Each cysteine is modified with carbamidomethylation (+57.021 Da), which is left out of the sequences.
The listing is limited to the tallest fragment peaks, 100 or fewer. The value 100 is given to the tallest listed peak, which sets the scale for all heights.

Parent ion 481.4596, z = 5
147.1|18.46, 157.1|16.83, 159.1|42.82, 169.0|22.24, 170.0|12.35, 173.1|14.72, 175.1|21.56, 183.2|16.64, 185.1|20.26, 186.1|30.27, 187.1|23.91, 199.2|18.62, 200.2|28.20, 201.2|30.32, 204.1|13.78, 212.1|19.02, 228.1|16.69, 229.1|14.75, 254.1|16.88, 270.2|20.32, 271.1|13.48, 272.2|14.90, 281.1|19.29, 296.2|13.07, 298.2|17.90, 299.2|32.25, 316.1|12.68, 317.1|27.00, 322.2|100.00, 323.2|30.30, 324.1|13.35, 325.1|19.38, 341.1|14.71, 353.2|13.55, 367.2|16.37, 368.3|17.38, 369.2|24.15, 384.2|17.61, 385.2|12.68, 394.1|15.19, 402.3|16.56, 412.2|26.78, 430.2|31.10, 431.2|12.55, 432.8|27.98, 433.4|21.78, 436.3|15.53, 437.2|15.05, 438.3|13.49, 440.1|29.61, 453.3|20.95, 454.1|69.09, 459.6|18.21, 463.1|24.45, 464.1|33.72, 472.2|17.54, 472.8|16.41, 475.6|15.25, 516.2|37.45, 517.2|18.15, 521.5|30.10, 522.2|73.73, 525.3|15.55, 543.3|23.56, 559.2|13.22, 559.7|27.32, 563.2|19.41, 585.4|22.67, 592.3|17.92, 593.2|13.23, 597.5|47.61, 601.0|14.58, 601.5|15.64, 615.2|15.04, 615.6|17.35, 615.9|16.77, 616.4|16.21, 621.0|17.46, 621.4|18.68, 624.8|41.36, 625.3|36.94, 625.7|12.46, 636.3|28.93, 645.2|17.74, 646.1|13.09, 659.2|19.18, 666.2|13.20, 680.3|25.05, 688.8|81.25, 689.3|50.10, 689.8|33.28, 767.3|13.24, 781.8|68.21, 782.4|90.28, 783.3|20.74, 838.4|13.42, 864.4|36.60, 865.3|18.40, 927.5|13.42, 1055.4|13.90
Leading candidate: AASSLLANLWQYNKLHRDFR 0.99
Modified residues: none
Explained intensity: 22%
Cleavages seen: 9 of 19
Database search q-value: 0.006
Source protein: Plakophilin-3 (PKP3, Q9Y446)
Protein positions: 766-785
Species: Homo sapiens
Neutral mass: 2402.262 Da
Order not fixed by the main ion series: A1-S4, Q11-D18
Interpreted peaks: [(159.1, "immonium W"), (175.1, "y1"), (212.1, "b3-18"), (299.2, "b4-18"), (317.1, "b4"), (322.2, "y2"), (430.2, "b5"), (431.2, "b5 13C"), (525.3, "b6-18"), (543.3, "b6"), (597.5, "y13^3"), (688.8, "y10^2"), (781.8, "y11^2"), (838.4, "y12^2")]

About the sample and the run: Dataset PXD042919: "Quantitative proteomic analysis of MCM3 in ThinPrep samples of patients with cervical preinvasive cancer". Organism of origin: Homo sapiens. Sample conditions: material: cervical cytology cells (ThinPrep liquid-based sample); method: Orbitrap Fusion Lumos, DDA. Proteolytic enzyme: trypsin. The fragment scans are low resolution (about ±0.5 m/z).